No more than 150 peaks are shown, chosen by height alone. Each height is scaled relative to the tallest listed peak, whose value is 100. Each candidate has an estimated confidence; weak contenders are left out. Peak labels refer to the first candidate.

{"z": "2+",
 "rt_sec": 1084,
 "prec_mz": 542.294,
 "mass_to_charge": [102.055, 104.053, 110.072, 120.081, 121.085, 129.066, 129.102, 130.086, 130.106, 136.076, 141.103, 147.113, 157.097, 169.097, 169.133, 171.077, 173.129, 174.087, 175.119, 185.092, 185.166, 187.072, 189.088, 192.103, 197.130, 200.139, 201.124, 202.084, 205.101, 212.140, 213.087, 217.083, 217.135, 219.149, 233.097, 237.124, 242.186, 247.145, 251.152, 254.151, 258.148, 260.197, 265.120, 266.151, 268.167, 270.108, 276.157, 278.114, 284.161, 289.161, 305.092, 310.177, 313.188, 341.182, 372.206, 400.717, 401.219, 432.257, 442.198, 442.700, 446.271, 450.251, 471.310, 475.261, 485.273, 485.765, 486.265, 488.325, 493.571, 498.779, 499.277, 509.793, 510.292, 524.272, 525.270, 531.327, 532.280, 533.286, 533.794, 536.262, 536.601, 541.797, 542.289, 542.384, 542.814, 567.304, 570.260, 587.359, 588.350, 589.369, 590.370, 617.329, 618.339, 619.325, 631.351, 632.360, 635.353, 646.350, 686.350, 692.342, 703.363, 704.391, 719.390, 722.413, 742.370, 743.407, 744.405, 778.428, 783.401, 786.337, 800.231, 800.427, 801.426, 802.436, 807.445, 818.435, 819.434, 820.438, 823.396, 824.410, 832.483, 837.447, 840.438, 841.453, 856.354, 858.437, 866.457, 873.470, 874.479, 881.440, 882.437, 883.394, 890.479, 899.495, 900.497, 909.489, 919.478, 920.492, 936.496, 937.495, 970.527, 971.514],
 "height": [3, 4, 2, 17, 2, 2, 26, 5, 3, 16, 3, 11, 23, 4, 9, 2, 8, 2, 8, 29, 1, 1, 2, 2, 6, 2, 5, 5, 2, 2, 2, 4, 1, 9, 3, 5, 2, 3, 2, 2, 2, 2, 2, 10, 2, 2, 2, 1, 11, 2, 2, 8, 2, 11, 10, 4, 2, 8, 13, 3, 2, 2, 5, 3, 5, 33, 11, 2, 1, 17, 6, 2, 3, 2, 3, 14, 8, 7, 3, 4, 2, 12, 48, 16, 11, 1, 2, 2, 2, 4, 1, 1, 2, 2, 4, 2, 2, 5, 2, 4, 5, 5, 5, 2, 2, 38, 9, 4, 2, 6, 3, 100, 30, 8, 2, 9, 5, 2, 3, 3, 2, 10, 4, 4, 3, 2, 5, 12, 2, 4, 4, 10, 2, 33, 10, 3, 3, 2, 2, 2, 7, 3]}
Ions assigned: 800.427 y8, 743.407 y7, 899.495 y9, 801.426 y8 M+1, 185.092 b2, 157.097 a2, 498.779 y10²⁺, 531.327 y5, 284.161 b3, 341.182 b4, 266.151 b3-H2O, 372.206 y7²⁺, 900.497 y9 M+1, 169.133 int(PV-CO), 744.405 y7 M+1, 432.257 y4, 175.119 y1, 197.130 int(PV), 499.277 y10²⁺ M+1, 646.350 y6, 400.717 y8²⁺, 313.188 a4, 270.108 int(GPD), 254.151 int(PVG), 783.401 y8-NH3, 450.251 y9²⁺, 213.087 int(PD), 401.219 y8²⁺ M+1
Proposed peptide: SPVGPDVASVR
Probability: 99%
Other possibilities: n/a
Chemical formula: C46H78N14O16
Bonds covered: 8 of 10
Protein: GTP cyclohydrolase I (Celly_2304, F0RGD3)
Residues: 229-239
Probably mixed in: IPAVQEAVEK [z=2] - 147.113 y1, 276.157 y2, 703.363 y6, 802.436 y7, 873.470 y8, 937.495 b9, 970.527 y9

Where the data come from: The study covers Cellulophaga lytica and Pseudosulfitobacter pseudonitzschiae. The peptides result from digestion with trypsin. The fragmentation method was HCD, and the measurements were made on Orbitrap Exploris 480.